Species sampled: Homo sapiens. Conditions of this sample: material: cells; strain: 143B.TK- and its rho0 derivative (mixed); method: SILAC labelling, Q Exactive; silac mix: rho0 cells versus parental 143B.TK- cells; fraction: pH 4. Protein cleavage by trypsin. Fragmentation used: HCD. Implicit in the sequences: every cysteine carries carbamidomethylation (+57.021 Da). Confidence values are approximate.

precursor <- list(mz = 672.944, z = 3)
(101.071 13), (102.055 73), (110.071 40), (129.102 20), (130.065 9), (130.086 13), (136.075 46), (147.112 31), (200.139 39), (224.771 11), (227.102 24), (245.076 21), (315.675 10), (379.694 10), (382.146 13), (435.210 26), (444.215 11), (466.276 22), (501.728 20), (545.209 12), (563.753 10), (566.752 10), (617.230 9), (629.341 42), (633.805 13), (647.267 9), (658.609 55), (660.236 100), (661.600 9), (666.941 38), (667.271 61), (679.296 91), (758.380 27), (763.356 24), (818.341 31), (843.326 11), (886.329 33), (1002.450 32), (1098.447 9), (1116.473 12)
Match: [Carbamyl]-SNHYDPEEDEEYYRK (confidence 99%)
Calculated monoisotopic mass: 2015.8133 Da
Bond coverage: 10 of 14
Protein's organism: Homo sapiens
Identified fragments:
m/z 147.11: y_1
m/z 466.28: y_3
m/z 629.34: y_4
m/z 758.38: y_5
m/z 379.69: y_5(2+)
m/z 444.22: y_6(2+)
m/z 1002.45: y_7
m/z 501.73: y_7(2+)
m/z 679.30: y_10(2+)
m/z 818.34: y_12(2+)
m/z 382.15: b_3
m/z 545.21: b_4
m/z 660.24: b_5
m/z 886.33: b_7
m/z 129.10: y_1-H2O
m/z 130.09: y_1-NH3
m/z 435.21: y_6-H2O(2+)
m/z 666.94: precursor-H2O(3+)
m/z 667.27: precursor-NH3(3+)
m/z 227.10: internal PE
m/z 245.08: internal ED
m/z 102.06: imm. E
m/z 110.07: imm. H
m/z 136.08: imm. Y